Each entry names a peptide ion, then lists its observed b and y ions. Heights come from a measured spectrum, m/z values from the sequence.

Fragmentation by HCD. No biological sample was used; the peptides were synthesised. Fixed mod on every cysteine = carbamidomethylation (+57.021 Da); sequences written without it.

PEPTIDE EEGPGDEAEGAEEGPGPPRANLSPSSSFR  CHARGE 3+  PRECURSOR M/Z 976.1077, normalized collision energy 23
#1 175.119;2 = y1
#2 259.092;19 = b2
#3 316.114;2 = b3
#4 340.672;1 = y6²⁺
#5 409.219;1 = y3
#6 413.167;1 = b4
#7 470.188;7 = b5
#8 496.251;1 = y4
#9 585.215;1 = b6
#10 611.320;2 = y11²⁺
#11 659.847;6 = y12²⁺
#12 680.336;15 = y6
#13 708.373;31 = y13²⁺
#14 714.258;13 = b7
#15 736.884;6 = y14²⁺
#16 785.295;7 = b8
#17 785.410;40 = y15²⁺
#18 813.921;79 = y16²⁺
#19 878.442;34 = y17²⁺
#20 880.452;3 = y8
#21 914.337;14 = b9
#22 931.395;1 = b19²⁺
#23 942.964;43 = y18²⁺
#24 966.914;2 = b20²⁺
#25 978.482;17 = y19²⁺
#26 994.495;3 = y9
#27 1006.993;100 = y20²⁺
#28 1023.935;1 = b21²⁺
#29 1042.396;5 = b11
#30 1065.532;2 = y10
#31 1071.514;48 = y21²⁺
#32 1080.477;2 = b22²⁺
#33 1107.033;51 = y22²⁺
#34 1123.993;2 = b23²⁺
#35 1171.439;3 = b12
#36 1300.481;3 = b13
#37 1334.615;10 = y27²⁺
#38 1511.577;1 = b16

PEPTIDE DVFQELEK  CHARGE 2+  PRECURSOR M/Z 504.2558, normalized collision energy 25
#1 147.113;4 = y1
#2 215.103;30 = b2
#3 276.155;2 = y2
#4 362.171;3 = b3
#5 389.239;2 = y3
#6 397.208;30 = y6²⁺
#7 446.742;2 = y7²⁺
#8 490.230;1 = b4
#9 518.282;9 = y4
#10 619.272;2 = b5
#11 646.341;18 = y5
#12 732.356;1 = b6
#13 793.409;100 = y6
#14 861.399;1 = b7
#15 892.477;1 = y7

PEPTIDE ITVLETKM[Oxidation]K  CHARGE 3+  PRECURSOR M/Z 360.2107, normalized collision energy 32
#1 147.113;15 = y1
#2 215.139;61 = b2
#3 262.149;10 = y4²⁺
#4 294.148;100 = y2
#5 314.207;10 = b3
#6 326.670;4 = y5²⁺
#7 383.212;46 = y6²⁺
#8 422.243;31 = y3
#9 432.747;10 = y7²⁺
#10 483.270;4 = y8²⁺
#11 523.291;77 = y4
#12 652.333;70 = y5
#13 765.417;98 = y6
#14 864.486;3 = y7

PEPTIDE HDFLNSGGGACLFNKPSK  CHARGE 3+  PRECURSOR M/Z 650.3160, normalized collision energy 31
#1 147.113;35 = y1
#2 234.145;16 = y2
#3 253.093;69 = b2
#4 257.126;8 = b4²⁺
#5 331.198;100 = y3
#6 357.664;10 = b6²⁺
#7 360.706;11 = y6²⁺
#8 386.175;14 = b7²⁺
#9 400.162;22 = b3
#10 414.685;39 = b8²⁺
#11 417.248;11 = y7²⁺
#12 443.196;33 = b9²⁺
#13 459.293;26 = y4
#14 478.715;24 = b10²⁺
#15 497.263;58 = y8²⁺
#16 513.246;43 = b4
#17 532.781;19 = y9²⁺
#18 558.730;9 = b11²⁺
#19 561.292;24 = y10²⁺
#20 573.336;39 = y5
#21 589.803;18 = y11²⁺
#22 618.314;17 = y12²⁺
#23 627.289;36 = b5
#24 661.830;27 = y13²⁺
#25 714.321;15 = b6
#26 718.851;20 = y14²⁺
#27 720.404;78 = y6
#28 775.393;26 = y15²⁺
#29 828.363;10 = b8
#30 833.488;52 = y7
#31 848.927;36 = y16²⁺
#32 885.385;58 = b9
#33 906.441;35 = y17²⁺
#34 956.422;47 = b10
#35 993.519;48 = y8
#36 1116.453;21 = b11
#37 1178.599;9 = y11
#38 1229.537;11 = b12
#39 1235.620;11 = y12
#40 1322.652;9 = y13

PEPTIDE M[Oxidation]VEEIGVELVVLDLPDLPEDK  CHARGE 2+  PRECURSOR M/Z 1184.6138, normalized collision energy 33
#1 147.113;6 = y1
#2 247.111;31 = b2
#3 262.140;12 = y2
#4 376.154;31 = b3
#5 488.235;100 = y4
#6 505.196;50 = b4
#7 601.319;40 = y5
#8 618.280;14 = b5
#9 675.302;13 = b6
#10 774.370;13 = b7
#11 813.399;94 = y7
#12 903.413;23 = b8
#13 926.483;36 = y8
#14 1016.497;19 = b9
#15 1041.510;26 = y9
#16 1115.565;14 = b10
#17 1154.594;27 = y10
#18 1253.662;30 = y11
#19 1352.731;18 = y12
#20 1465.815;7 = y13
#21 1594.857;12 = y14
#22 1750.947;6 = y16

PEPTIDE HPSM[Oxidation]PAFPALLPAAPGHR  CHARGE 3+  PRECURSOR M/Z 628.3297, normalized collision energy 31
#1 175.119;7 = y1
#2 235.119;4 = b2
#3 319.142;5 = b6²⁺
#4 353.193;29 = y7²⁺
#5 392.676;8 = b7²⁺
#6 409.735;2 = y8²⁺
#7 441.202;10 = b8²⁺
#8 466.252;17 = y4
#9 469.186;3 = b4
#10 476.721;5 = b9²⁺
#11 533.263;3 = b10²⁺
#12 537.289;8 = y5
#13 608.326;10 = y6
#14 637.276;4 = b6
#15 705.379;100 = y7
#16 784.345;17 = b7
#17 818.463;8 = y8
#18 931.547;2 = y9
#19 952.435;25 = b9
#20 1065.519;13 = b10
#21 1099.637;3 = y11
#22 1178.603;5 = b11